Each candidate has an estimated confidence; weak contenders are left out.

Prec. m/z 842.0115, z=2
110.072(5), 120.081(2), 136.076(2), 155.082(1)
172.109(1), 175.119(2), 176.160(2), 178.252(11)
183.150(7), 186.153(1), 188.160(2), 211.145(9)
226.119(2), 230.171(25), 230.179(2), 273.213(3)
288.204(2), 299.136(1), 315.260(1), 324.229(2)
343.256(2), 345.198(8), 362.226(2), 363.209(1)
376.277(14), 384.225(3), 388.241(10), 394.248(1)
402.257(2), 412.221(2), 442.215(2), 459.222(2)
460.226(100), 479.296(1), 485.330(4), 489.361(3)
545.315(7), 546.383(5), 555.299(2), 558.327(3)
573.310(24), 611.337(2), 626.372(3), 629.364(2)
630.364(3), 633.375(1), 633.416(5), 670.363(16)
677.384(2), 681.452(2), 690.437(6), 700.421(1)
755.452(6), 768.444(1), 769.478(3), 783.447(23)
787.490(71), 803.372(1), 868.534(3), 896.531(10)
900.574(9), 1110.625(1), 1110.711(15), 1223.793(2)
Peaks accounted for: 376.277 [y1 +K[TMT6plex]]; 489.361 [y2 +L]; 546.383 [y3 +G]; 633.416 [y4 +S]; 690.437 [y5 +G]; 787.490 [y6 +P]; 394.248 [y6++]; 900.574 [y7 +I]; 1110.711 [y9 +PI]; 1223.793 [y10 +I]; 345.198 [b1 +[TMT6plex]-D]; 460.226 [b2 +D]; 573.310 [b3 +I]; 670.363 [b4 +P]; 783.447 [b5 +I]; 896.531 [b6 +I]; 769.478 [y6-H2O]; 442.215 [b2-H2O]; 555.299 [b3-H2O]; 545.315 [a3]; 755.452 [a5]; 868.534 [a6]; 155.082 [int. PG]; 183.150 [int. IP-CO]; 211.145 [int. IP]; 299.136 [int. PGSG]; 324.229 [int. IPI]; 412.221 [int. PGSGL]; 230.171 [tag ion]
Candidate: [TMT6plex]-DDIPIIPGSGLK[TMT6plex] [99%]
Chemical formula: C71[13C]8H133N15[15N]2O22 | Precursor error: +3.8 ppm | Explained intensity: 81% | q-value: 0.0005 | From protein: Elongation factor Tu (tuf, B8G1W4) | Protein's organism: Desulfitobacterium hafniense | Measured neutral mass: 1682.008 Da | Specificity: one end was not made by the enzyme | Residues whose order the peaks leave open: none

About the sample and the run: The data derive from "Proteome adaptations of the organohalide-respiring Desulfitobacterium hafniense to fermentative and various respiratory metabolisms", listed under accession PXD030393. This one is from Desulfitobacterium hafniense DCB-2. Experimental condition: strain: DCB-2; material: cells; extract: OFF-Gel peptide fraction; fraction: 01. Protease: trypsin. Fragment spectra were generated by HCD and measured on Orbitrap Fusion Lumos.